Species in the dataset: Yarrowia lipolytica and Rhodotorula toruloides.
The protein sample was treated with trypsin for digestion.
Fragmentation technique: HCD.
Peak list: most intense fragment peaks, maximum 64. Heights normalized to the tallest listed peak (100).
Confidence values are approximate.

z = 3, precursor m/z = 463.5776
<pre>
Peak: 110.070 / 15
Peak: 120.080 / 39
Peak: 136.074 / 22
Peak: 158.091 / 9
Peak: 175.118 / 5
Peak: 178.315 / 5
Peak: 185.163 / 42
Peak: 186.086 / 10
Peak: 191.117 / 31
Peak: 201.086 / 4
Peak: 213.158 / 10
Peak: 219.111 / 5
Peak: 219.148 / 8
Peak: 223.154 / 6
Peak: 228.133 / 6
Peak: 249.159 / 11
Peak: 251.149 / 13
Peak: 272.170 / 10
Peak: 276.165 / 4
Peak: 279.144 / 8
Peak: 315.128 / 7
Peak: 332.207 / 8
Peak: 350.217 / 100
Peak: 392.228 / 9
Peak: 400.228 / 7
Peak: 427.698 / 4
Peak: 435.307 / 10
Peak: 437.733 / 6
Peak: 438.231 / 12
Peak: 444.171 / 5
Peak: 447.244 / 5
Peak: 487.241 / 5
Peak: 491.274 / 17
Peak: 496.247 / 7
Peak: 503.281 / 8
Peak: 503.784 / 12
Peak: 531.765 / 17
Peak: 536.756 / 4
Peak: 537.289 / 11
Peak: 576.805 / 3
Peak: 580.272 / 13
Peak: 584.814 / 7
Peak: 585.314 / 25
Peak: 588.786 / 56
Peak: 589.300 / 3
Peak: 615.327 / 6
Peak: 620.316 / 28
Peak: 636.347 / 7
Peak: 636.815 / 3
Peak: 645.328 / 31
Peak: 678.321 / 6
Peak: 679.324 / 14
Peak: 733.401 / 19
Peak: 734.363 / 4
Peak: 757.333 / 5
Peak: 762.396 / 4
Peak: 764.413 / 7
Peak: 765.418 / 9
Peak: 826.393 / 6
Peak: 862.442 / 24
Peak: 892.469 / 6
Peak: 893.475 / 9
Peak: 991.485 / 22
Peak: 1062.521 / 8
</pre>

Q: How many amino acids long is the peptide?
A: 12 residues long.

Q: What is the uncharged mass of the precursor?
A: 1387.711 Da. Working: subtract the proton mass 1.00728 from the m/z, then multiply by 3.

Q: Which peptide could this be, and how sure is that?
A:
  VLNAEEIEGMRK (confidence 99%)

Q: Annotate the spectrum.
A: a2 185.163; b2 213.158; internal NAE 315.128; internal NAEE 444.171; y8-H2O++ 487.241; y4 491.274; y8++ 496.247; y9++ 531.765; y10-NH3++ 580.272; y10++ 588.786; y5 620.316; y11-NH3++ 636.815; y11++ 645.328; y6 733.401; y7 862.442; y8 991.485; y9 1062.521